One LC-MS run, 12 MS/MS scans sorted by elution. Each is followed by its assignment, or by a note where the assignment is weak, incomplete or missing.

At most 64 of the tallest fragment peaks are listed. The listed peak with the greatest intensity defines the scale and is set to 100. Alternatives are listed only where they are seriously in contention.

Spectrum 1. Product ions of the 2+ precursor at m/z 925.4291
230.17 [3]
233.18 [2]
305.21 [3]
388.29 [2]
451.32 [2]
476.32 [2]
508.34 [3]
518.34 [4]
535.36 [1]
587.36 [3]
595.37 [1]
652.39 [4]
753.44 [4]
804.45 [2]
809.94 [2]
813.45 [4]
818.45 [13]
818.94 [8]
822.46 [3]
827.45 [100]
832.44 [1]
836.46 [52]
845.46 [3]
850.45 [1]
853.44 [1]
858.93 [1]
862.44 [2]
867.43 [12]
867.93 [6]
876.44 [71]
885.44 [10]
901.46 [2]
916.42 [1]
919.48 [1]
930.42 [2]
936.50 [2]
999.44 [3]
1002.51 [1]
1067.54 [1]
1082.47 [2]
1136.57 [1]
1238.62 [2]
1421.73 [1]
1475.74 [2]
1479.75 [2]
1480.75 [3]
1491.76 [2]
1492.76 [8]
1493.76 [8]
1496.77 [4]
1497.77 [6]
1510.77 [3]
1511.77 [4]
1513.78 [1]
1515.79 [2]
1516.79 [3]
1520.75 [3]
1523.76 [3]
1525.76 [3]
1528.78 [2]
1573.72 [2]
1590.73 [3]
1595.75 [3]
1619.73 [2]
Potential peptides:
#1 (tmtpro)-GRS(ph)MNS(ph)TGSGK(tmtpro), 85%
#2 (tmtpro)-GRS(ph)MNST(ph)GSGK(tmtpro), 10%
Matched intensity: 26% | Taxon: Homo sapiens
Peaks accounted for (best match): 305.21 [cleaved tag], 451.32 [y1], 508.34 [y2], 518.34 [b2], 587.36 [b3-H3PO4], 595.37 [y3], 652.39 [y4], 753.44 [y5], 822.46 [y6-H3PO4], 832.44 [b5-H3PO4], 876.44 [precursor-H3PO4^2+], 916.42 [precursor-H2O^2+], 930.42 [b5], 936.50 [y7-H3PO4], 999.44 [b6-H3PO4], 1067.54 [y8-H3PO4]

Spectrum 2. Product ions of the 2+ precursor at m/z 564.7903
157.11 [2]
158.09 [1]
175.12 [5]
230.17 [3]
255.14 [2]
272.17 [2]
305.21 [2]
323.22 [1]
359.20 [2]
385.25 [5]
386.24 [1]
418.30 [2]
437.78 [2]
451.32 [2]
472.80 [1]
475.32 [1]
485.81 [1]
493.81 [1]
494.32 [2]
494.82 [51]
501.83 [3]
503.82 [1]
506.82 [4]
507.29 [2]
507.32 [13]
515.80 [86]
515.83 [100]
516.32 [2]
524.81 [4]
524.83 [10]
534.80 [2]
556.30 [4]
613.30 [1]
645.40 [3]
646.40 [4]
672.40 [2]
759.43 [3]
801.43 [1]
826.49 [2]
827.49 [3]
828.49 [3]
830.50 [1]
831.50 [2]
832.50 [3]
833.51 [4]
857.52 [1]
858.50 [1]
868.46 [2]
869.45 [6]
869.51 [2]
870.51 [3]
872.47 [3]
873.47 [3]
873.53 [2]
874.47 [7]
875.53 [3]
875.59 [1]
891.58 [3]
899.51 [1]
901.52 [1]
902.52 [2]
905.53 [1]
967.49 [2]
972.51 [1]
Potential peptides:
#1 (tmtpro)-LGQS(ph)SPR, 85%
#2 (tmtpro)-LGQSS(ph)PR, 5%
Matched intensity: 28% | Taxon: Homo sapiens
Peaks accounted for (best match): 157.11 [y1-H2O], 158.09 [y1-NH3], 175.12 [y1], 255.14 [y2-NH3], 272.17 [y2], 305.21 [cleaved tag], 359.20 [y3], 418.30 [b1], 475.32 [b2], 515.80 [precursor-H3PO4^2+], 613.30 [y6-H3PO4], 672.40 [b4-H3PO4], 759.43 [b5-H3PO4]

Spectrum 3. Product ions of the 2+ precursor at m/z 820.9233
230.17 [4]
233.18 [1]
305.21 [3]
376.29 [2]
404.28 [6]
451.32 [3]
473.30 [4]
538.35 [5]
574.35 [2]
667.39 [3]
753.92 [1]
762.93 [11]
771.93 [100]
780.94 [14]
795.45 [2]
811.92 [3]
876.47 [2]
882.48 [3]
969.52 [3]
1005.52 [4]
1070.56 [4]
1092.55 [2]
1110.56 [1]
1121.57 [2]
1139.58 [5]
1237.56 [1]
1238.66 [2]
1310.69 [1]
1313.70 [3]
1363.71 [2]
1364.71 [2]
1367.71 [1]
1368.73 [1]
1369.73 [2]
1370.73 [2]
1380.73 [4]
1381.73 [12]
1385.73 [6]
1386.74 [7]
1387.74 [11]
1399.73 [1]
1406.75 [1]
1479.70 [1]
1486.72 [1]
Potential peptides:
#1 (tmtpro)-VS(ph)TSSQESK(tmtpro), 98%
Matched intensity: 62% | Taxon: Homo sapiens
Peaks accounted for: 305.21 [cleaved tag], 376.29 [a1], 404.28 [b1], 451.32 [y1], 473.30 [b2-H3PO4], 538.35 [y2], 574.35 [b3-H3PO4], 667.39 [y3], 771.93 [precursor-H3PO4^2+], 795.45 [y4], 811.92 [precursor-H2O^2+], 876.47 [b6-H3PO4], 882.48 [y5], 969.52 [y6], 1005.52 [b7-H3PO4], 1070.56 [y7], 1092.55 [b8-H3PO4], 1139.58 [y8-H3PO4], 1237.56 [y8]

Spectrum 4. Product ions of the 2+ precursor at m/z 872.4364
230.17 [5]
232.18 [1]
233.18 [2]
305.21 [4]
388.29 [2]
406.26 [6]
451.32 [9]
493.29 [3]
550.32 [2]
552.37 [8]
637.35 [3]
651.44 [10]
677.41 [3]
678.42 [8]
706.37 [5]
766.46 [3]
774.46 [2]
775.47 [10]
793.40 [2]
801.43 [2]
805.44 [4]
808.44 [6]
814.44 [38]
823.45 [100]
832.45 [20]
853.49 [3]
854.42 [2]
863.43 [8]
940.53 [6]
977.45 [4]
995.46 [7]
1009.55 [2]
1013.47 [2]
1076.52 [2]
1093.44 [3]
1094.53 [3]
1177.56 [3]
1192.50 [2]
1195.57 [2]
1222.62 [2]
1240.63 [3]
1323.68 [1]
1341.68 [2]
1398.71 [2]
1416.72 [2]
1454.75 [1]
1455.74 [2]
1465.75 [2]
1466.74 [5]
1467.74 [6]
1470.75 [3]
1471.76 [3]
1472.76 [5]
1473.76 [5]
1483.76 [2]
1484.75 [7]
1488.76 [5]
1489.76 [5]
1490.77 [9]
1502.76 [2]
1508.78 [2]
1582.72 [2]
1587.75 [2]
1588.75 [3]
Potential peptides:
#1 (tmtpro)-TSGSS(ph)SSDVTK(tmtpro), 95%
Matched intensity: 49% | Taxon: Homo sapiens
Peaks accounted for: 305.21 [cleaved tag], 406.26 [b1], 451.32 [y1], 493.29 [b2], 550.32 [b3], 552.37 [y2], 637.35 [b4], 651.44 [y3], 706.37 [b5-H3PO4], 766.46 [y4], 793.40 [b6-H3PO4], 823.45 [precursor-H3PO4^2+], 853.49 [y5], 863.43 [precursor-H2O^2+], 940.53 [y6], 995.46 [b8-H3PO4], 1009.55 [y7-H3PO4], 1093.44 [b8], 1094.53 [b9-H3PO4], 1192.50 [b9], 1195.57 [b10-H3PO4], 1240.63 [y10-H3PO4]

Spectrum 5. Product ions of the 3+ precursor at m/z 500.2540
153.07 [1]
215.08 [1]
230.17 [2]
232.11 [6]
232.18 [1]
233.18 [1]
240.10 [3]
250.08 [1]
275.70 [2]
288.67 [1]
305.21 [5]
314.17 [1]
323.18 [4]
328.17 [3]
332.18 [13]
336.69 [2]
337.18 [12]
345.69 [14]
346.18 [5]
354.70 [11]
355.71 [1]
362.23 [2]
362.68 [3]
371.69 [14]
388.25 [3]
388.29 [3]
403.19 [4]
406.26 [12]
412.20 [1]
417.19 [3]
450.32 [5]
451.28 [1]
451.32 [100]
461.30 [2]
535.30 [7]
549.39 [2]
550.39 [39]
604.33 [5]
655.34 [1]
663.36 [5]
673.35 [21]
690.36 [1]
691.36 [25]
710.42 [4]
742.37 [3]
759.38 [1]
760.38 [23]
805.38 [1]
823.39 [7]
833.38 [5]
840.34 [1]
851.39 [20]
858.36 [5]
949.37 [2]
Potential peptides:
#1 (tmtpro)-TES(ph)SC(cam)VK(tmtpro), 85%
#2 (tmtpro)-TESS(ph)C(cam)VK(tmtpro), 10%
Matched intensity: 52% | Taxon: Homo sapiens
Peaks accounted for (best match): 275.70 [y2^2+], 305.21 [cleaved tag], 355.71 [y3^2+], 406.26 [b1], 451.32 [y1], 535.30 [b2], 550.39 [y2], 604.33 [b3-H3PO4], 691.36 [b4-H3PO4], 710.42 [y3], 851.39 [b5-H3PO4], 949.37 [b5]

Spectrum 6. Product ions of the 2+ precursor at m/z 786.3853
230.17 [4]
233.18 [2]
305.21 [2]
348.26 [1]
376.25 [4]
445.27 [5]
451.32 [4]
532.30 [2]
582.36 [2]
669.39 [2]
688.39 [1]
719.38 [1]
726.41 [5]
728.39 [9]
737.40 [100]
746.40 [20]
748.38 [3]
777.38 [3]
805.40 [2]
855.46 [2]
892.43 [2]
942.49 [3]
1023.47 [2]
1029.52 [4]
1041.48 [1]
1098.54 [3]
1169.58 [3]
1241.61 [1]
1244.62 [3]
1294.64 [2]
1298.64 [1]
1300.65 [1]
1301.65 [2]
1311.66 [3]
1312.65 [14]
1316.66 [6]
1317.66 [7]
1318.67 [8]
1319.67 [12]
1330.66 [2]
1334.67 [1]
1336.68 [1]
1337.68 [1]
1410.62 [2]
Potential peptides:
#1 (tmtpro)-AS(ph)SSEGSMK(tmtpro), 98%
Matched intensity: 58% | Taxon: Homo sapiens
Peaks accounted for: 305.21 [cleaved tag], 348.26 [a1], 376.25 [b1], 445.27 [b2-H3PO4], 451.32 [y1], 532.30 [b3-H3PO4], 582.36 [y2], 669.39 [y3], 726.41 [y4], 737.40 [precursor-H3PO4^2+], 748.38 [b5-H3PO4], 777.38 [precursor-H2O^2+], 805.40 [b6-H3PO4], 855.46 [y5], 892.43 [b7-H3PO4], 942.49 [y6], 1023.47 [b8-H3PO4], 1029.52 [y7], 1098.54 [y8-H3PO4]

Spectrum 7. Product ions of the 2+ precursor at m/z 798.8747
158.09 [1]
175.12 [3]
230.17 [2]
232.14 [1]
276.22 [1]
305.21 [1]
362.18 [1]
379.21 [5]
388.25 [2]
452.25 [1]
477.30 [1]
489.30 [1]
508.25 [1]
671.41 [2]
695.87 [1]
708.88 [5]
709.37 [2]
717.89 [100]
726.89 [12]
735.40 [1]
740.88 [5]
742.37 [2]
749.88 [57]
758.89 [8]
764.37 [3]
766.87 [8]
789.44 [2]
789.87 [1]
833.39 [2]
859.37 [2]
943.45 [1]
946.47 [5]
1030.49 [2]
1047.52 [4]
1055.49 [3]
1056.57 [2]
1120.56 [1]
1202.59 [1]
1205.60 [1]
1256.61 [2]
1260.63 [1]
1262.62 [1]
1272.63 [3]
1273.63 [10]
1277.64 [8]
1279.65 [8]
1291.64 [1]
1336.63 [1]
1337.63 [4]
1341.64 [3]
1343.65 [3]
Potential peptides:
#1 (tmtpro)-M(ox)TIS(ph)QQEFGR, 95%
#2 (tmtpro)-M(ox)T(ph)ISQQEFGR, 5%
Matched intensity: 32% | Taxon: Homo sapiens
Peaks accounted for (best match): 158.09 [y1-NH3], 175.12 [y1], 232.14 [y2], 305.21 [cleaved tag], 362.18 [y3-NH3], 379.21 [y3], 452.25 [b1], 489.30 [b2-CH4SO], 508.25 [y4], 735.40 [b4-H3PO4], 749.88 [precursor-H3PO4^2+], 764.37 [y6], 766.87 [precursor-CH4SO^2+], 789.87 [precursor-H2O^2+], 946.47 [y8-H3PO4], 1047.52 [y9-H3PO4], 1120.56 [b7-H3PO4]

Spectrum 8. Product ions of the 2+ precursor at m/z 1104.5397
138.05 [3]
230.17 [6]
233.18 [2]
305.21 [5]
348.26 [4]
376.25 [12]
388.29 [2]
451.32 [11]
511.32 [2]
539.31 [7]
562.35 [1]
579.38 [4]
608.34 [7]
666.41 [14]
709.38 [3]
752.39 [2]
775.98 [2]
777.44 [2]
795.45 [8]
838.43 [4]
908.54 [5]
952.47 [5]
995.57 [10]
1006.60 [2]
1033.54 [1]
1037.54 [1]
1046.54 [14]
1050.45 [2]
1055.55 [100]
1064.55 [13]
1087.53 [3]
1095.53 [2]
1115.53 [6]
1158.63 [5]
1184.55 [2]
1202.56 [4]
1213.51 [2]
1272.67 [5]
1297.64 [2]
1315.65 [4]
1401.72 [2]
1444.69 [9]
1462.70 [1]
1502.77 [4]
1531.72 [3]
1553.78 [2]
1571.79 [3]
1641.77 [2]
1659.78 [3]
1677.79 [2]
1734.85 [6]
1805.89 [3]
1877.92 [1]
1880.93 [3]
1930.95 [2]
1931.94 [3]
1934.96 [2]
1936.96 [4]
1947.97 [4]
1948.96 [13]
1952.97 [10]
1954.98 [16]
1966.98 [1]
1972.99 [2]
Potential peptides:
#1 (tmtpro)-AYS(ph)TENYSLESQK(tmtpro), 98%
Matched intensity: 67% | Taxon: Homo sapiens
Peaks accounted for: 305.21 [cleaved tag], 348.26 [a1], 376.25 [b1], 451.32 [y1], 511.32 [a2], 539.31 [b2], 562.35 [y2-NH3], 579.38 [y2], 608.34 [b3-H3PO4], 666.41 [y3], 709.38 [b4-H3PO4], 777.44 [y4-H2O], 795.45 [y4], 838.43 [b5-H3PO4], 908.54 [y5], 952.47 [b6-H3PO4], 995.57 [y6], 1050.45 [b6], 1055.55 [precursor-H3PO4^2+], 1095.53 [precursor-H2O^2+], 1115.53 [b7-H3PO4], 1158.63 [y7], 1202.56 [b8-H3PO4], 1213.51 [b7], 1272.67 [y8], 1315.65 [b9-H3PO4], 1401.72 [y9], 1444.69 [b10-H3PO4], 1502.77 [y10], 1531.72 [b11-H3PO4], 1571.79 [y11-H3PO4], 1659.78 [b12-H3PO4], 1734.85 [y12-H3PO4]

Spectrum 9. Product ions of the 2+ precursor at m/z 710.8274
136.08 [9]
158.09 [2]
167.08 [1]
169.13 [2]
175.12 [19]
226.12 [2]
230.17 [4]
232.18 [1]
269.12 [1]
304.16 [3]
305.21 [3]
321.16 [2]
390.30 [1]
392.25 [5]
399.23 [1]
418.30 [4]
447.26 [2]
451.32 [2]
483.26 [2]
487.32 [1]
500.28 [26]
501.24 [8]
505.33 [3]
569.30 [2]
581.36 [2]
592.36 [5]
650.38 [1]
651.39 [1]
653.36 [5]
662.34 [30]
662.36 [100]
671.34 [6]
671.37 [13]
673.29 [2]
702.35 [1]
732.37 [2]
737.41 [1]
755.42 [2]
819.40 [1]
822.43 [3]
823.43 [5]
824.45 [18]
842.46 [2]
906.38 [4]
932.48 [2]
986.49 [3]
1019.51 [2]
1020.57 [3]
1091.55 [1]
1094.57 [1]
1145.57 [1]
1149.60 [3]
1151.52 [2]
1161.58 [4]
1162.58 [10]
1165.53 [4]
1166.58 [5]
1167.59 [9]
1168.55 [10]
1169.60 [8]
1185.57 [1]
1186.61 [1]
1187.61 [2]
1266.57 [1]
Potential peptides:
#1 (tmtpro)-IYS(ph)GDYYR, 80%
#2 (tmtpro)-LYS(ph)GDYYR, 10%
Peaks accounted for (best match): 136.08 [imm. Y], 158.09 [y1-NH3], 175.12 [y1], 305.21 [cleaved tag], 321.16 [y2-NH3], 390.30 [a1], 418.30 [b1], 501.24 [y3], 581.36 [b2], 650.38 [b3-H3PO4], 673.29 [y5], 822.43 [b5-H3PO4]

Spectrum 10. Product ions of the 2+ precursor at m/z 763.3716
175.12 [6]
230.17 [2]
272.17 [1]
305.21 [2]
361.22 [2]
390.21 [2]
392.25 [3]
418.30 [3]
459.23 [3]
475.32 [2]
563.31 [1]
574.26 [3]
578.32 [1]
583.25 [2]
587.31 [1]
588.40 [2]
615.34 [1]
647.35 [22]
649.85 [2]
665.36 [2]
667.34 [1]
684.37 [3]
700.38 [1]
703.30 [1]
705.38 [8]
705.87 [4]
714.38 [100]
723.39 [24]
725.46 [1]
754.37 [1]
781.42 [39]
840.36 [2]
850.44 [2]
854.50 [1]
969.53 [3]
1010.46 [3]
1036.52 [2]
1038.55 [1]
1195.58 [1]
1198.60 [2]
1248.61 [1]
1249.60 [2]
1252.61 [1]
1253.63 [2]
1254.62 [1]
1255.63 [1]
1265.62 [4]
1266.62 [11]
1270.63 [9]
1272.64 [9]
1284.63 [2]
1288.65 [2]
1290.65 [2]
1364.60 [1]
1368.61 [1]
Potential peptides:
#1 (tmtpro)-LGIHEDS(ph)TNR, 98%
Matched intensity: 44% | Taxon: Homo sapiens
Peaks accounted for: 175.12 [y1], 305.21 [cleaved tag], 390.21 [y3], 418.30 [b1], 459.23 [y4-H3PO4], 475.32 [b2], 574.26 [y5-H3PO4], 588.40 [b3], 703.30 [y6-H3PO4], 714.38 [precursor-H3PO4^2+], 725.46 [b4], 754.37 [precursor-H2O^2+], 840.36 [y7-H3PO4], 854.50 [b5], 969.53 [b6], 1010.46 [y9-H3PO4], 1038.55 [b7-H3PO4], 1253.63 [b9-H3PO4]

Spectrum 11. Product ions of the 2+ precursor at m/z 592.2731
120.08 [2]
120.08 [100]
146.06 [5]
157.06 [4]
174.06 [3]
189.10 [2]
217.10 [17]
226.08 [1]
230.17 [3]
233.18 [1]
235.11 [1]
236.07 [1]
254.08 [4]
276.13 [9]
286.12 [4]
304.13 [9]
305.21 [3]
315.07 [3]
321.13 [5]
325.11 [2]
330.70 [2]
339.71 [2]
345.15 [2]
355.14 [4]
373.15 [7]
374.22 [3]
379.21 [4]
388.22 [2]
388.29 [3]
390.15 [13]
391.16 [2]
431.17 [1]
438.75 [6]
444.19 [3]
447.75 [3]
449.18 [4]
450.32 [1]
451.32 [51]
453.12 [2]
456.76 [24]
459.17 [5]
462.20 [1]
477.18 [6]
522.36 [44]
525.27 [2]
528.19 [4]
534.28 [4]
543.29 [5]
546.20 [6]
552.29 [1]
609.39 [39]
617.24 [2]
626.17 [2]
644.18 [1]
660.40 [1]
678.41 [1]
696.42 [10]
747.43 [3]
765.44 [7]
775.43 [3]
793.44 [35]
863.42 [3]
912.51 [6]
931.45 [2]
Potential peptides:
#1 (ac)-MFS(ph)SSAK(tmtpro), 98%
Matched intensity: 65% | Taxon: Homo sapiens
Peaks accounted for: 120.08 [imm. F], 146.06 [a1], 174.06 [b1], 305.21 [cleaved tag], 315.07 [internal FS(ph)], 321.13 [b2], 339.71 [y4-H2O^2+], 390.15 [b3-H3PO4], 451.32 [y1], 456.76 [y6-H3PO4^2+], 477.18 [b4-H3PO4], 522.36 [y2], 543.29 [precursor-H3PO4^2+], 609.39 [y3], 644.18 [b5-H2O], 678.41 [y4-H2O], 696.42 [y4], 765.44 [y5-H3PO4], 863.42 [y5], 912.51 [y6-H3PO4]

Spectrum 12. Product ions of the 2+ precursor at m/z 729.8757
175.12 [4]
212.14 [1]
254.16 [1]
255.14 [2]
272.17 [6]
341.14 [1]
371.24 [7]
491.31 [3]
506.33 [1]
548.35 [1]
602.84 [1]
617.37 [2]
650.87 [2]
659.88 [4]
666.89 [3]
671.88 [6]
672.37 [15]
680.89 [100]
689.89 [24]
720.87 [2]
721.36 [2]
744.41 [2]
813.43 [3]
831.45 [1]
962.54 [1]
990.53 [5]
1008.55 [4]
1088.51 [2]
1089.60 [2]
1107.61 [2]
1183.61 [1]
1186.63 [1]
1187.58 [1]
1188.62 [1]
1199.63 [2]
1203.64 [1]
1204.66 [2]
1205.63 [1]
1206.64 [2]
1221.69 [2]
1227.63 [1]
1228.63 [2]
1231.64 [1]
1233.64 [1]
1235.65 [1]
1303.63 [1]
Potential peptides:
#1 (tmtpro)-SRS(ph)MLEVPR, 90%
#2 (tmtpro)-S(ph)RSMLEVPR, 5%
Matched intensity: 60% | Taxon: Homo sapiens
Peaks accounted for (best match): 175.12 [y1], 254.16 [y2-H2O], 255.14 [y2-NH3], 272.17 [y2], 371.24 [y3], 548.35 [b2], 617.37 [b3-H3PO4], 680.89 [precursor-H3PO4^2+], 720.87 [precursor-H2O^2+], 721.36 [precursor-NH3^2+], 744.41 [y6], 813.43 [y7-H3PO4], 990.53 [b6-H3PO4], 1088.51 [b6], 1089.60 [b7-H3PO4], 1187.58 [b7]

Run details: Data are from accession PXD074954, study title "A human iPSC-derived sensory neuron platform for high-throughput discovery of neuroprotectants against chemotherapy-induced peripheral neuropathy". The biological material was derived from Homo sapiens. Sample conditions: run type: fraction series; extract: Fe-NTA phosphopeptide enrichment; fraction: 4. Digestion enzyme: trypsin. Fragmentation: HCD; instrument: Orbitrap Ascend.